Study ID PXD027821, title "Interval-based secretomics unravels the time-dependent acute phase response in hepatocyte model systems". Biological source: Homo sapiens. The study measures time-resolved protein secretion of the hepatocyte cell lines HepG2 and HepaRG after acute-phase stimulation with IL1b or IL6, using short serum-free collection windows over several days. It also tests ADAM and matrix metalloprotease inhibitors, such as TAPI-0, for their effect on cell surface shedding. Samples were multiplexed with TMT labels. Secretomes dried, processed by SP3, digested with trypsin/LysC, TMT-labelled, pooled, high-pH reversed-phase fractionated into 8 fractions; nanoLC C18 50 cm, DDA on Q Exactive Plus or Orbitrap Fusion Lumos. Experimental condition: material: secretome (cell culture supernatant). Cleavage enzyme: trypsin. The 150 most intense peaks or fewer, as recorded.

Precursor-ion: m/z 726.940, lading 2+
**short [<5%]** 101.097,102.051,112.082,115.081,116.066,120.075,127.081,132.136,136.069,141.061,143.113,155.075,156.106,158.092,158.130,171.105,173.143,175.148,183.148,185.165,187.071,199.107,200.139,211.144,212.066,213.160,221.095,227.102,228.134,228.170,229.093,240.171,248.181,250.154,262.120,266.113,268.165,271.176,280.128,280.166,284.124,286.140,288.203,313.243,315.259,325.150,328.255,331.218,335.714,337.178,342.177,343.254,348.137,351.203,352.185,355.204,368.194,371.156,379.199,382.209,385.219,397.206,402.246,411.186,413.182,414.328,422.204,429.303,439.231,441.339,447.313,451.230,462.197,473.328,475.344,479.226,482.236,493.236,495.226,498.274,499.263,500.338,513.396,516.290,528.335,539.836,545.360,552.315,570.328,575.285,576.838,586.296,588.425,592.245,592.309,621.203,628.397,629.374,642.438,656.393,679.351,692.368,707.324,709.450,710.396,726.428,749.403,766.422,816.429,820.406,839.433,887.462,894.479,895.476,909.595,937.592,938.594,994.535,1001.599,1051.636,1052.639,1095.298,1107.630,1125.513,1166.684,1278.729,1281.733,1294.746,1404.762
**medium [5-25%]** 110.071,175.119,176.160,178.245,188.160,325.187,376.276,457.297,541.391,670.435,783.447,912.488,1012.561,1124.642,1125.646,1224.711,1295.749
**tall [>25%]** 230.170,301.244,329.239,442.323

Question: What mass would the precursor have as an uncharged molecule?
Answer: Neutral mass = 2 × (m/z − 1.00728) = 1451.865 Da.

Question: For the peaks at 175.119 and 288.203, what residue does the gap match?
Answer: Delta = 113.084; match: leucine or isoleucine (L/I) (residue mass 113.084).

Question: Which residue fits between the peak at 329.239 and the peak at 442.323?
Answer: Observed difference: 113.084. Matching residue: leucine or isoleucine (L/I). Residue mass: 113.084.

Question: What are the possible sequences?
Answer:
* [+229.1629]-VLVEGPLNNLR	firm, 99%

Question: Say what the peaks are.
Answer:
230.17  whole tag
329.24  b1
301.24  a1
442.32  b2
175.12  y1
783.45  y7
541.39  b3
670.44  b4
1124.64  y10
325.19  int PLN
912.49  y8
385.22  y3-NH3
158.09  y1-NH3
288.20  y2
499.26  y4-NH3
766.42  y7-NH3
382.21  int GPLN
266.11  int EGP-H2O
414.33  a2
402.25  y3
513.40  a3
271.18  y2-NH3
342.18  int LNN
516.29  y4
642.44  a4
439.23  int PLNN
268.17  int GPL
937.59  b7
286.14  int VEG
909.60  a7
552.32  int PLNNL
284.12  int EGP
629.37  y5
894.48  y8-H2O
1051.64  b8
709.45  b5-H2O
994.54  y9-NH3
397.21  int EGPL
355.20  y6-NH3(2+)

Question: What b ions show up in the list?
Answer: b1, b2, b3, b4, b7 and b8.

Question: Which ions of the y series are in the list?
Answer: y1, y2, y3, y4, y5, y7, y8 and y10.

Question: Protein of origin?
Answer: Regulator of nonsense transcripts 1 (UPF1, Q92900), residues 908 to 918.